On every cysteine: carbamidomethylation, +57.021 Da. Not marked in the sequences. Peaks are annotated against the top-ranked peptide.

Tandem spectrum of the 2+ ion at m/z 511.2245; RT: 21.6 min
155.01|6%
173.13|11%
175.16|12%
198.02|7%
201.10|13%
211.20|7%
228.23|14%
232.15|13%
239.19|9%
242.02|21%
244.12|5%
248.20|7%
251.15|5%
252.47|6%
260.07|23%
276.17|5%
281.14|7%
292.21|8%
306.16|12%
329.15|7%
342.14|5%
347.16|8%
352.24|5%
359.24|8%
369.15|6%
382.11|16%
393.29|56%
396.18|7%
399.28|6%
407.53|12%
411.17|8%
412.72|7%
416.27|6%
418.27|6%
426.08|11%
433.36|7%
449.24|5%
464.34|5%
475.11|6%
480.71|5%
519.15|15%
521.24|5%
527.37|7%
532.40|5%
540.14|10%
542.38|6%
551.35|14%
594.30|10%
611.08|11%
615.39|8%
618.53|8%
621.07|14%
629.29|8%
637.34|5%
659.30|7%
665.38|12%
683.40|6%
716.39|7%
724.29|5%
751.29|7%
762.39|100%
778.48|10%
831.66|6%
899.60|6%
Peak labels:
y7	762.39
y3	393.29
b3	260.07
b3-H2O	242.02
y5	551.35
a3	232.15
y1	175.16
y6	665.38
y2	306.16
b2	173.13
b7	629.29
a4	329.15
b8	716.39
b2-H2O	155.01
y5++	276.17
y4	464.34
Assignment: DGSPNSASMR
Match probability: 0.99
Calculated mass: 1020.4295 Da
Precursor error: +4.9 ppm
Share of listed intensity explained: 46%
Bonds covered: 8 of 9
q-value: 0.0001
Precursor neutral mass: 1020.434 Da

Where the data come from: The sample analysed here came from Leishmania donovani. Deep proteome profiling of Leishmania donovani HU3 promastigotes used for proteogenomic re-annotation of the genome, including new protein-coding genes, N-terminal extensions and post-translational modifications. A single cultured sample was digested by different procedures (S-Trap or in-gel, trypsin or chymotrypsin) and analysed by LC-MS/MS; there are no experimental groups. Recorded for this sample: strain: HU3; material: promastigote cells; time: mid-logarithmic growth phase; medium: RPMI with 10% fetal bovine serum and hemin. The digest was prepared with trypsin. Recorded on LTQ Orbitrap Velos. Fragment masses are of low resolution, good to about 0.5 m/z.